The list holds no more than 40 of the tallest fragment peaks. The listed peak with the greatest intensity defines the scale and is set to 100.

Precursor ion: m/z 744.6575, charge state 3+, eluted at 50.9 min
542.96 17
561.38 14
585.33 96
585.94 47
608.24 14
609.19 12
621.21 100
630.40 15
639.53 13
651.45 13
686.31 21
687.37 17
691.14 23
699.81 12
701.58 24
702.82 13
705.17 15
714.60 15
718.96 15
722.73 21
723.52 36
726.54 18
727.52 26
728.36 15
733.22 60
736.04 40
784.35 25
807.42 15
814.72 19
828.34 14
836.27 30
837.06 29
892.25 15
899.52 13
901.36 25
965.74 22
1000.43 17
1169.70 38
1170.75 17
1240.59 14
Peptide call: no peptide assigned

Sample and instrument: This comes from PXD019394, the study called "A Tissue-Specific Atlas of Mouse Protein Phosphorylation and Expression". Biological source: Mus musculus. Recorded for this sample: run type: fraction series; material: brain; extract: whole proteome, in-gel tryptic digest; fraction: 6. The digesting enzyme was trypsin. Instrument: LTQ Orbitrap, CID. Fragment masses are of low resolution, good to about 0.5 m/z.